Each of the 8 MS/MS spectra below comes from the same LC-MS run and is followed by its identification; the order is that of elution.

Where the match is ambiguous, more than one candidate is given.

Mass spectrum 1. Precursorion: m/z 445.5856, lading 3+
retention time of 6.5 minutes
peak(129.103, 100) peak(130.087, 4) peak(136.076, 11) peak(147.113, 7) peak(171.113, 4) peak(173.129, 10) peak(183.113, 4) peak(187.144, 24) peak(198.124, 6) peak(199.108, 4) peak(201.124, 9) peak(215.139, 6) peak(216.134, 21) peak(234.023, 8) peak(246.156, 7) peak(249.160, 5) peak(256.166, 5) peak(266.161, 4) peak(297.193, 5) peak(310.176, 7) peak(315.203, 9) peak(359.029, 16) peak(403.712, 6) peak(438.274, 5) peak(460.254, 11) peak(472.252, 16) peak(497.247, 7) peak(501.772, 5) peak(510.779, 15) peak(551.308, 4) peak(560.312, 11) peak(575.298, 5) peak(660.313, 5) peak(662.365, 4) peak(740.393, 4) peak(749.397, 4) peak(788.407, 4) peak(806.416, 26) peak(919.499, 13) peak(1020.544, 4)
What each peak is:
129.103 y1-H2O
130.087 y1-NH3
136.076 Imm-Y
147.113 y1
171.113 int(LG)
173.129 int(VT-CO)
183.113 int(VT-H2O)
187.144 int(TL-CO)
198.124 b2-H2O
199.108 b2-NH3
201.124 int(VT)
215.139 int(TL)
216.134 b2
256.166 b5-H2O^2
266.161 int(HK)
297.193 b3-H2O
310.176 y2
315.203 b3
403.712 y7^2
438.274 y3
460.254 y8^2
501.772 y9-H2O^2
510.779 y9^2
551.308 y10-H2O^2
560.312 y10^2
662.365 y5
749.397 y6
788.407 y7-H2O
806.416 y7
919.499 y8
1020.544 y9
Peptide matches:
  SKVTLGSSHKYK | 0.99
Mass error: -0.3 ppm
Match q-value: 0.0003

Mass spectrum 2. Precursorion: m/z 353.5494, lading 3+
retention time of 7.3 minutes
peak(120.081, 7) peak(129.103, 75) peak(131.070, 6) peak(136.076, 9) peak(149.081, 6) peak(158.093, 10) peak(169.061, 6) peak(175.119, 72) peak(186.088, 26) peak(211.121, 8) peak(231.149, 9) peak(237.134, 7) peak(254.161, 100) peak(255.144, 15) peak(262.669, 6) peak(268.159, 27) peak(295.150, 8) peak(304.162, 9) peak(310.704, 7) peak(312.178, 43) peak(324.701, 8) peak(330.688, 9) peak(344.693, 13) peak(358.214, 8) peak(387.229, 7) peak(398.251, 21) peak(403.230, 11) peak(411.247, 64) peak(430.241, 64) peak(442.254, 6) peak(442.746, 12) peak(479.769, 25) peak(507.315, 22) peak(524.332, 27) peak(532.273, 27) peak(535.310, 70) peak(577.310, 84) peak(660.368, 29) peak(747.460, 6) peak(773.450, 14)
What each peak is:
158.093 y1-NH3
175.119 y1
211.121 b2-NH3
262.669 y4^2
268.159 b5^2
295.150 y2-NH3
312.178 y2
324.701 b6^2
398.251 b4
411.247 y3
507.315 a5
524.332 y4
535.310 b5
747.460 b7
Peptide matches:
  ARLGHLVHR | 0.99
Mass error: +0.6 ppm
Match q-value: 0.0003

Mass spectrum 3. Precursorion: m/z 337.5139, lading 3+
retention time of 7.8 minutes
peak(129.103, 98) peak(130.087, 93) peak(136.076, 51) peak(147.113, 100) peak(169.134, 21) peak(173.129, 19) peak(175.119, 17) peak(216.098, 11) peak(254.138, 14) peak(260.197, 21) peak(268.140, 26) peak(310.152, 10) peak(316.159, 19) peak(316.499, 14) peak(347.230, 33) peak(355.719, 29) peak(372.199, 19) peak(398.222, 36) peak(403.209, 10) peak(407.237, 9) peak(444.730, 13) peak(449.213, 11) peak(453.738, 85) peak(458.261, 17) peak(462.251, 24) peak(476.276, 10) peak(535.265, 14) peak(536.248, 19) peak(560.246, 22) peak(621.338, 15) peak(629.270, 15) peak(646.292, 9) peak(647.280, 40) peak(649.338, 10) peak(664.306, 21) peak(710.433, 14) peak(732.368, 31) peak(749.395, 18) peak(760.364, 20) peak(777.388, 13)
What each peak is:
129.103 y1-H2O
130.087 y1-NH3
136.076 Imm-Y
147.113 y1
216.098 b2
260.197 y2
347.230 y3
372.199 b3
398.222 y6^2
449.213 int(RYE)
453.738 y7-NH3^2
458.261 y4-H2O
462.251 y7^2
476.276 y4
535.265 b4
536.248 int(RYES)
646.292 b5-H2O
647.280 b5-NH3
664.306 b5
Peptide matches:
  SQRYESLK | 0.99
Mass error: +0.6 ppm
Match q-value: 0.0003

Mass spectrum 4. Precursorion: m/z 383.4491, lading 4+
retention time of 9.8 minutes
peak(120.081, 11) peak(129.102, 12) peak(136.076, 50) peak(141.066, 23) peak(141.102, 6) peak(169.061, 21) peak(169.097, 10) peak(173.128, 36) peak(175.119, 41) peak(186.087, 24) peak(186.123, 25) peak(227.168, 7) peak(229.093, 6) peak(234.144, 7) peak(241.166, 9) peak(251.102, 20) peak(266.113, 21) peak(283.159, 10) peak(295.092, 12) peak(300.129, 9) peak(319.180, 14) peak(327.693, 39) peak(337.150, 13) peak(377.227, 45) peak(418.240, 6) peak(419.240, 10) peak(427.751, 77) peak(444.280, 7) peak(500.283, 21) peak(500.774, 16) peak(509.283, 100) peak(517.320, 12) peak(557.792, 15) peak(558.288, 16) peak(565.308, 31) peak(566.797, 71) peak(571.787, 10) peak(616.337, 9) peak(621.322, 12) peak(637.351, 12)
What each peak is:
136.076 Imm-Y
169.061 b2-NH3
175.119 y1
186.087 b2
229.093 int(NN)
300.129 b3
319.180 y5-NH3^2
327.693 y5^2
377.227 y6^2
419.240 y7-NH3^2
427.751 y7^2
500.774 y8-NH3^2
509.283 y8^2
517.320 y4
557.792 y9-H2O^2
558.288 y9-NH3^2
566.797 y9^2
637.351 y5-NH3
Peptide matches:
  ANNVDYTVHSVRR | 0.99
Mass error: -1.7 ppm
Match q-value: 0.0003

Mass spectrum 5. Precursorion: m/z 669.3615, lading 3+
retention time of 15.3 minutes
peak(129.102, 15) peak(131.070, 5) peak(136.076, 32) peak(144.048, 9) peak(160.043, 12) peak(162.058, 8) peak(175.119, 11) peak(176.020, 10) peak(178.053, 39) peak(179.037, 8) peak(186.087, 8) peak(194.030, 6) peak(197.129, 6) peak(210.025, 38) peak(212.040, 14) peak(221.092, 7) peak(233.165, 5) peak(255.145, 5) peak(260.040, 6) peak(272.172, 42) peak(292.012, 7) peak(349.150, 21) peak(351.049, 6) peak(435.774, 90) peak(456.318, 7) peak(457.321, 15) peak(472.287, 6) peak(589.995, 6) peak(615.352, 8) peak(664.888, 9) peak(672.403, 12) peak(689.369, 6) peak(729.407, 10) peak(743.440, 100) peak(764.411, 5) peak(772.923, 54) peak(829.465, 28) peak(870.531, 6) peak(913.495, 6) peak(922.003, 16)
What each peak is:
136.076 Imm-Y
175.119 y1
221.092 b2
349.150 b3
615.352 y10^2
664.888 y11^2
689.369 y5
729.407 y12^2
764.411 y13-NH3^2
772.923 y13^2
829.465 y14^2
913.495 y16-NH3^2
922.003 y16^2
Peptide matches:
  YGQISEVVVVKDRETQR | 0.99
Mass error: +1.7 ppm
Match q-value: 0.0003

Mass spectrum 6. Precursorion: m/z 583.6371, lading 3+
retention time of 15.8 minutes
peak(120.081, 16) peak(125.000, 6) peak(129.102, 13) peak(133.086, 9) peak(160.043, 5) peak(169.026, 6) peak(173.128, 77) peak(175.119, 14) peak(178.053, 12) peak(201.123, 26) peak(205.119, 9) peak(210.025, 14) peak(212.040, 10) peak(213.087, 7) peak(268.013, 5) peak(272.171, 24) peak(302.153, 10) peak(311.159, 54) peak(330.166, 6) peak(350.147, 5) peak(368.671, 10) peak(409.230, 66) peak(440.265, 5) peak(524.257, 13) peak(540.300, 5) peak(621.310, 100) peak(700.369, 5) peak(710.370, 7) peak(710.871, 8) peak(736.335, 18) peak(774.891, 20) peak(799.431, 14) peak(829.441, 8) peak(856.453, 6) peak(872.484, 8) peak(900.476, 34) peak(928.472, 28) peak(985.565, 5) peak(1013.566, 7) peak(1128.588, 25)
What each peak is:
173.128 a2
175.119 y1
201.123 b2
205.119 y3^2
213.087 int(DP)
272.171 y2
302.153 y5-H2O^2
311.159 y5^2
330.166 b3
350.147 int(PDH)
368.671 y6^2
409.230 y3
524.257 y4
621.310 y5
710.370 y12^2
710.871 y12^2 M+1
736.335 y6
774.891 y13^2
829.441 b7
872.484 a8
900.476 b8
985.565 a9
1013.566 b9
1128.588 b10
Peptide matches:
  SLEIRETALDPDHPR | 0.99
Mass error: +2.4 ppm
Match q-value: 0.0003

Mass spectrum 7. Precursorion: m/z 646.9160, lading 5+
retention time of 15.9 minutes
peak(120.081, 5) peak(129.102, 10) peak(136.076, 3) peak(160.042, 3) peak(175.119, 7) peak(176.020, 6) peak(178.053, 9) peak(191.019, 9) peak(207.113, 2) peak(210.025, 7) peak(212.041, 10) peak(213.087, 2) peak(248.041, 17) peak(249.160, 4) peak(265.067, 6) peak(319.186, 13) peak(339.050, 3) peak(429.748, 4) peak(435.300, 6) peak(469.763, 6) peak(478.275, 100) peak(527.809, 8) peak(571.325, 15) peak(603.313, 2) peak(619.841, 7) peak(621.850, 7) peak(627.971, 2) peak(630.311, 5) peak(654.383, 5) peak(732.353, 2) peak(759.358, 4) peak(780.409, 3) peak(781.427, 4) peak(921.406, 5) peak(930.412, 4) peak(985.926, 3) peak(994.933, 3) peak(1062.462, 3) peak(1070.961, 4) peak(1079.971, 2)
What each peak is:
136.076 Imm-Y
175.119 y1
213.087 b2-H2O
319.186 y9^3
429.748 y8^2
469.763 y9-NH3^2
478.275 y9^2
527.809 y10^2
571.325 y11^2
603.313 b5-H2O
621.850 y12^2
627.971 y17^3
732.353 b6-H2O
921.406 b15-H2O^2
930.412 b15^2
985.926 b16-H2O^2
994.933 b16^2
1079.971 b18-H2O^2
Peptide matches:
  ETVKYEEELDLHDEEETSVPGRPGSTKR | 0.90
Mass error: +1.9 ppm
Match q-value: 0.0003

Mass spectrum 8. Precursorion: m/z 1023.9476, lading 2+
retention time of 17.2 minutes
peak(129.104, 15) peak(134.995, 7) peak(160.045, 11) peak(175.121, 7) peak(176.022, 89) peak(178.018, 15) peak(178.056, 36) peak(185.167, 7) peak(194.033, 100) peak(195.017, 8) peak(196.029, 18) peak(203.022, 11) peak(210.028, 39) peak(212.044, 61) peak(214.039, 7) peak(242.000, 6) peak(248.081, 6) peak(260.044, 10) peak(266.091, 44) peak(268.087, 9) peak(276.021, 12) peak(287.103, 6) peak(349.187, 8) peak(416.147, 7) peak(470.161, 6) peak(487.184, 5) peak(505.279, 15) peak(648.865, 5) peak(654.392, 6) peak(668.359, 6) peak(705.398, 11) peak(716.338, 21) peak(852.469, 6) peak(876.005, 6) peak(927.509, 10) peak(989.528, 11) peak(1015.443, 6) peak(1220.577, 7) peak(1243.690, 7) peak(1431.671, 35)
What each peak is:
175.121 y1
287.103 b3
349.187 y3
416.147 b4
470.161 b5-NH3
487.184 b5
505.279 y5
705.398 y7
716.338 y13^2
852.469 y8
989.528 y9
1015.443 prec-NH3^2
1431.671 y13
Peptide matches:
  DGNEAEPDDDHFSIGVSSR | 0.90
Mass error: +11.9 ppm
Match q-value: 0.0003

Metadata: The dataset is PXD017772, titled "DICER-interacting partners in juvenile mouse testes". The analysed material came from Mus musculus. Sample conditions: material: testis lysate; time: 17-18 days postpartum; treatment: anti-DICER immunoprecipitation; extract: immunoprecipitate, on-bead trypsin digest. Proteins were digested with trypsin. Spectra were acquired by HCD fragmentation; the instrument was Q Exactive HF-X.